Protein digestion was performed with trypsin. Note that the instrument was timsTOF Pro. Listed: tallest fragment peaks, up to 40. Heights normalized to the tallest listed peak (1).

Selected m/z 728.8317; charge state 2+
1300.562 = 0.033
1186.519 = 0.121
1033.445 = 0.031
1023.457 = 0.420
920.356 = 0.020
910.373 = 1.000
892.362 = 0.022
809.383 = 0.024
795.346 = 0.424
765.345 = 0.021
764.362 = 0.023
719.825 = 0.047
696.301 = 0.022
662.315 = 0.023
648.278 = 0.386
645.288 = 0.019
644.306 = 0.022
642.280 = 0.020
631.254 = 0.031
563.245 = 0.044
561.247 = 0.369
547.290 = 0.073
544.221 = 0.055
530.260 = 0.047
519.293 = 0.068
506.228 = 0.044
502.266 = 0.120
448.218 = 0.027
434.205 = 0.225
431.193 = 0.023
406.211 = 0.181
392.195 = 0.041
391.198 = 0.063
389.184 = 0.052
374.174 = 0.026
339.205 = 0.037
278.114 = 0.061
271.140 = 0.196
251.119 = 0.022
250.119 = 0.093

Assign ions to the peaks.
561.247 -> y4; 648.278 -> y5 +S; 795.346 -> y6 +F; 910.373 -> y7 +D; 1023.457 -> y8 +I; 1186.519 -> y9 +Y; 1300.562 -> y10 +N; 271.140 -> b3 +GVN; 434.205 -> b4 +Y; 547.290 -> b5 +I; 662.315 -> b6 +D; 809.383 -> b7 +F; 544.221 -> y4-NH3; 631.254 -> y5-NH3; 892.362 -> y7-H2O; 530.260 -> b5-NH3; 644.306 -> b6-H2O; 645.288 -> b6-NH3; 406.211 -> a4; 519.293 -> a5; 719.825 -> prec-H2O^2+; 250.119 -> NY-CO internal; 278.114 -> NY internal; 391.198 -> NYI internal; 506.228 -> NYID internal

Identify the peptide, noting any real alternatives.
GVNYIDFSPC[Carbamidomethyl]ER
Est. probability: 99%

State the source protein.
Eukaryotic translation initiation factor 3 subunit B (IZO911_LOCUS8281, A0A814B572, Adineta steineri), residues 271 to 282 (other genes whose proteins hold it: 3).

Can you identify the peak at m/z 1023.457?
m/z 1023.457, ion y8, the last 8 residues (IDFSPCER), charge 1+.